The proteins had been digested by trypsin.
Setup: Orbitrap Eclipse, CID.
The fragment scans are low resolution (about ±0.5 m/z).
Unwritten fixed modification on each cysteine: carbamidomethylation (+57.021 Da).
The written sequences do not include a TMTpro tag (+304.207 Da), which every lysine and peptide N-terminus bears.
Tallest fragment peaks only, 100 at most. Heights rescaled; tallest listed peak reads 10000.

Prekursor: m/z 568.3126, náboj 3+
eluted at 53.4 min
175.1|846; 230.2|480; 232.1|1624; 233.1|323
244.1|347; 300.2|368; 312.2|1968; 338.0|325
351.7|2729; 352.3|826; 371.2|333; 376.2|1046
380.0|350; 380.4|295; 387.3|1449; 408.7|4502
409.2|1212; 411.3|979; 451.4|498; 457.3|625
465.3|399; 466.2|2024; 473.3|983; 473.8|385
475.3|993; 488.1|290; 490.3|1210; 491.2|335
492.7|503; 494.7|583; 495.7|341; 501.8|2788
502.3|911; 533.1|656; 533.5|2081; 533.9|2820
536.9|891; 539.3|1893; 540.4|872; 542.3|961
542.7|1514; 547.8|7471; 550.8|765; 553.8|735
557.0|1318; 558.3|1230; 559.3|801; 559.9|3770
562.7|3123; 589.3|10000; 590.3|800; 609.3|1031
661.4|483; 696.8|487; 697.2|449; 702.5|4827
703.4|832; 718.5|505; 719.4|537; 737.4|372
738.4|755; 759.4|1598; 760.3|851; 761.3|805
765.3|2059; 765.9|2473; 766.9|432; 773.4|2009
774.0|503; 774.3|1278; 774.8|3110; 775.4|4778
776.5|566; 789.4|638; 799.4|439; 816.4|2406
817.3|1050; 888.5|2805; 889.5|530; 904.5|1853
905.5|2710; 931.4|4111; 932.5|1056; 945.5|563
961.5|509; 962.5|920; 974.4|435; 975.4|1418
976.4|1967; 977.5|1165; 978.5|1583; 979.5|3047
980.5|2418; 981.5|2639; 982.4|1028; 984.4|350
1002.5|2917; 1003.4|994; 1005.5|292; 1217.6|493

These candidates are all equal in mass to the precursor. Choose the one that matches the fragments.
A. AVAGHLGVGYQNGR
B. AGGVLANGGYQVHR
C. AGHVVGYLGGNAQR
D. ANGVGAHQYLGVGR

(B)
Matched ions (b and y): 9 for A, 17 for B, 6 for C and 9 for D.

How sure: confident
Fragment ions: 175.1 y1; 312.2 y2; 411.3 y3; 539.3 y4; 759.4 y6; 816.4 y7; 408.7 y7++; 466.2 y8++; 558.3 y10++; 376.2 b1; 490.3 b3; 589.3 b4; 702.5 b5; 773.4 b6; 799.4 y7-NH3; 351.7 y5++ or b5++; 473.3 b8++ or b3-NH3; 491.2 b3 M+1; 540.4 y4 M+1; 590.3 b4 M+1; 703.4 b5 M+1; 760.3 y6 M+1; 817.3 y7 M+1